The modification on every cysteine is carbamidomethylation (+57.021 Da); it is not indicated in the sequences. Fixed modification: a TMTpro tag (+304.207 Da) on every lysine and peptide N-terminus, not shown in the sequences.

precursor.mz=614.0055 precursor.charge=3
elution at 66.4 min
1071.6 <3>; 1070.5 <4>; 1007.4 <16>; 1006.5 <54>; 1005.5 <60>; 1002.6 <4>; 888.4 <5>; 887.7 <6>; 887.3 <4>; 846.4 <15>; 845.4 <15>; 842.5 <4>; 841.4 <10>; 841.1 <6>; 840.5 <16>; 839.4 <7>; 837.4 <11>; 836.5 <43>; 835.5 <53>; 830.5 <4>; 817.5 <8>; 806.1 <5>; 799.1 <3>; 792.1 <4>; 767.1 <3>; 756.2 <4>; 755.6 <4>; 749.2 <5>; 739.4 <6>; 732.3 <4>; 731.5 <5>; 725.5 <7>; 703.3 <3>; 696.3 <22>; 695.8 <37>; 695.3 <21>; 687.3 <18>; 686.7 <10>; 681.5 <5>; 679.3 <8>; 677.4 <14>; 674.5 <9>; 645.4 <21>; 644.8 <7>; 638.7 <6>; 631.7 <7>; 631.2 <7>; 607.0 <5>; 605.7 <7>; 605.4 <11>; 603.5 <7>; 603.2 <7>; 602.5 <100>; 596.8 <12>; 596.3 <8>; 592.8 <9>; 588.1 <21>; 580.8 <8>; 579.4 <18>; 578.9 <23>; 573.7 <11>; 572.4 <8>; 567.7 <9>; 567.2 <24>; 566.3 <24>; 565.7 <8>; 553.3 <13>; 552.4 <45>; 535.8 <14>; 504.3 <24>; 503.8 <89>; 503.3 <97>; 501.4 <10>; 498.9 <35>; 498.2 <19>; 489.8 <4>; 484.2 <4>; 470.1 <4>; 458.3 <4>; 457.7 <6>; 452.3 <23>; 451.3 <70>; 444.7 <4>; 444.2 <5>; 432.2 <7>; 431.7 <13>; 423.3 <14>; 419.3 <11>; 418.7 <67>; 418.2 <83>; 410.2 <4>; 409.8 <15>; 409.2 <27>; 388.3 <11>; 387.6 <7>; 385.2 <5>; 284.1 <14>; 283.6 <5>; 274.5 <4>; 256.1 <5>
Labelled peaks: 451.3 (y1); 552.4 (y2); 835.5 (y4); 418.7 (y4^2+); 498.2 (y5^2+); 674.5 (b4); 731.5 (b5); 845.4 (b6); 423.3 (b6^2+); 1005.5 (b7); 503.3 (b7^2+); 644.8 (b9^2+); 695.8 (b10^2+); 452.3 (y1 M+1); 553.3 (y2 M+1)
Proposed peptide: LNAAGNCPWTK
ID confidence: 0.99
PTMs: only the fixed ones | Elemental formula: C69[13C]14H132N18[15N]4O22S | Calculated mass: 1838.9958 Da | Matched intensity: 32% | Backbone bonds with an ion: 6 of 10 | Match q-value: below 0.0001 | Source protein: Uncharacterized protein (KY5_0716, A0A291Q2N8) | Residues: 305-315 | Measured neutral mass: 1838.995 Da | Stretches of unproven order: L1-A4, P8-W9

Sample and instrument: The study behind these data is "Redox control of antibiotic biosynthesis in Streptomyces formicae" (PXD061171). Organism(s): Streptomyces formicae. Sample details: material: whole-cell biomass; medium: SFM agar; time: 5 days growth. enzyme=trypsin. The spectra come from Orbitrap Eclipse, and fragmentation was by CID. The fragment scans are low resolution (about ±0.5 m/z).